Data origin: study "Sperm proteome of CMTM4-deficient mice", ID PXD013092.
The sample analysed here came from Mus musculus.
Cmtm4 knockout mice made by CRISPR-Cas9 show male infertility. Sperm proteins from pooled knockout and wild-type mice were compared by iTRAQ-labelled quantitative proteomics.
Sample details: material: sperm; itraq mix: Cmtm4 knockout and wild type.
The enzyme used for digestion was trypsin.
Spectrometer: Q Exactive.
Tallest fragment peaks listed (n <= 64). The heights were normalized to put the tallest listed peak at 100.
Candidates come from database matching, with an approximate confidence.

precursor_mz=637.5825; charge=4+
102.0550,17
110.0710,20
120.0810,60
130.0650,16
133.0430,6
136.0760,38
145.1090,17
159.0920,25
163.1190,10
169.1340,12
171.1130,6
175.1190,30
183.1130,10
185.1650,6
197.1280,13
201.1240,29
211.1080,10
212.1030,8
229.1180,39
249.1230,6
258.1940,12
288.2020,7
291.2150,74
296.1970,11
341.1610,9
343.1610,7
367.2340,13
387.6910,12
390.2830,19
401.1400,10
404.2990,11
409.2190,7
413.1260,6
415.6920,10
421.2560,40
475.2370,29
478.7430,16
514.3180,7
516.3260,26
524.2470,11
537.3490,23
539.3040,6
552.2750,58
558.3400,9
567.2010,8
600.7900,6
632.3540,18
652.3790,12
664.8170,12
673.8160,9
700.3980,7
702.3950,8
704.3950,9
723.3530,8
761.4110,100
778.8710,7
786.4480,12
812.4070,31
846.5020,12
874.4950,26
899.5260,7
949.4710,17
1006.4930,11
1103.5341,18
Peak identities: 291.2150 y1 +K(+144.10); 390.2830 y2 +V; 537.3490 y3 +F; 652.3790 y4 +D; 812.4070 y5 +C(+57.02); 949.4710 y6 +H; 475.2370 y6 2+; 1006.4930 y7 +G; 1103.5341 y8 +P; 552.2750 y8 2+; 673.8160 y10 2+ +EN; 723.3530 y11 2+ +V; 258.1940 b1 +(+144.10)-L; 421.2560 b2 +Y; 704.3950 b4 +PW; 761.4110 b5 +G; 874.4950 b6 +I; 600.7900 y9-NH3 2+; 664.8170 y10-H2O 2+; 778.8710 y12-H2O 2+; 846.5020 a6; 171.1130 internal GI; 201.1240 internal VE-CO; 211.1080 internal VE-H2O; 212.1030 internal NP; 229.1180 internal VE; 341.1610 internal PWG; 343.1610 internal VEN; 413.1260 internal HC(+57.02)D; 567.2010 internal PGHC(+57.02)D; 102.0550 imm E; 110.0710 imm H; 120.0810 imm F; 133.0430 imm C(cam); 136.0760 imm Y; 159.0920 imm W; 145.1090 whole tag
Peptide: (+144.10)-LYPWGIVEVENPGHC(+57.02)DFVK(+144.10)
Probability correct: 90%
Lower-ranked matches: -
Mods: an iTRAQ 4-plex tag on the N-terminus, carbamidomethylation on C15 and an iTRAQ 4-plex tag on K19
Monoisotopic mass: 2546.2872 Da
Precursor error: +5.4 ppm
Bond coverage: 15 of 18
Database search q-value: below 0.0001
From protein: Septin-4 (Septin4, P28661)
Organism: Mus musculus
Precursor neutral mass: 2546.301 Da
Stretches of unproven order: P3-W4, V7-E8, E10-N11